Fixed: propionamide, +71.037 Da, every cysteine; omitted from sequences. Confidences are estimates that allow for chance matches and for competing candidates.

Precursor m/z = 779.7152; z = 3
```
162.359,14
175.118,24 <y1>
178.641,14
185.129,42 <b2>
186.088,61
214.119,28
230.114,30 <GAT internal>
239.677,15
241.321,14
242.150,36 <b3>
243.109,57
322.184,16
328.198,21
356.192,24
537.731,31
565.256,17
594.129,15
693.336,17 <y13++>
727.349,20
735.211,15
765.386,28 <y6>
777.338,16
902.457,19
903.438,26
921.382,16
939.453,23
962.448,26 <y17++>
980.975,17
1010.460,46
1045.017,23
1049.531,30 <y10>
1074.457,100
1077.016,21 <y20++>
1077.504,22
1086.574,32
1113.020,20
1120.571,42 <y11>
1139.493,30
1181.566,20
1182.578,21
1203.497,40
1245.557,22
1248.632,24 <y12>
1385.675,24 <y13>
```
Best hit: LAGATYM[+15.9949]DIHQAGGGINFTVER
Reliability: fairly confident
Molecular formula: C101H157N29O33S; Monoisotopic mass: 2336.1219 Da; Mass error: +0.8 ppm; Matched intensity: 29%; Observed mass: 2336.124 Da; Order not shown by the fragments: L1-A2, A4-T5, Y6-I9, G13-I16, N17-E21
Another precursor seems to contribute: NAGIEPDEYFM[+15.9949]TR, 2+, precursor 779.85. Ions: b2 186.088, b3 243.109, b4 356.192, y8 1074.457, y9 1203.497

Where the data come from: The sample was obtained from Bos taurus. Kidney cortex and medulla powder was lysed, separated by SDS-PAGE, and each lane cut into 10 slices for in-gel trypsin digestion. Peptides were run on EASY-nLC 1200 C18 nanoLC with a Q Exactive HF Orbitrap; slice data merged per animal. Sample conditions: strain: German Holstein; material: kidney cortex and medulla; medium: total mixed ration, 15% crude protein. The protease used was trypsin. Analysis was carried out on Q Exactive HF.